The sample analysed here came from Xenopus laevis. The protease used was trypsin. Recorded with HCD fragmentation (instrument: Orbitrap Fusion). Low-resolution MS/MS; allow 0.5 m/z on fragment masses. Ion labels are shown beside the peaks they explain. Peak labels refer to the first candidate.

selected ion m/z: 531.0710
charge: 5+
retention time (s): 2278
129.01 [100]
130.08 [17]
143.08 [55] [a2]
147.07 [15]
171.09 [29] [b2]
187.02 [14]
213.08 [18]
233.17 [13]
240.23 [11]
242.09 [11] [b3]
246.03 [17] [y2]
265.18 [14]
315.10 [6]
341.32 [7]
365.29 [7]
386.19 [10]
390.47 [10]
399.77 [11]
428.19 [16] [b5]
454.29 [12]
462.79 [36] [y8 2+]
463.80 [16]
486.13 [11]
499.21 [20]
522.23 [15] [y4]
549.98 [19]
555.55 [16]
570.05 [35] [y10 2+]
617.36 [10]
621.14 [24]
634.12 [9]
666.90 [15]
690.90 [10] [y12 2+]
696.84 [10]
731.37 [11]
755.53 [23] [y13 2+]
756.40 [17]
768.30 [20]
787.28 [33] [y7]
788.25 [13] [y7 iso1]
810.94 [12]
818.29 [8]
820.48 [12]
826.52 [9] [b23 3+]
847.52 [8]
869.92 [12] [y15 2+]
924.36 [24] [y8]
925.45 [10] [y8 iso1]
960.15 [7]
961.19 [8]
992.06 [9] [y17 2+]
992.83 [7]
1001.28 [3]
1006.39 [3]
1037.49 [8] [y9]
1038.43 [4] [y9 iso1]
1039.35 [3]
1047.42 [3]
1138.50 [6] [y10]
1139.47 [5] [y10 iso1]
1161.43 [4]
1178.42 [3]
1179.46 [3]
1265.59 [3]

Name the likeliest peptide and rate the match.
VAAGEKIPM[Oxidation]TQEEITLHGHAFEAR (confidence 99%)

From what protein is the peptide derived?
Methylcrotonoyl-CoA carboxylase subunit alpha, mitochondrial (mccc1.S, Q6GMB7), residues 356 to 379 (shared; other genes: 1).

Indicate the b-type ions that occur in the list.
b2, b3, b5 and b23.

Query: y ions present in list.
y2, y4, y7, y8, y9, y10, y12, y13, y15 and y17.

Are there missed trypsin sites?
After K6; 1 in total.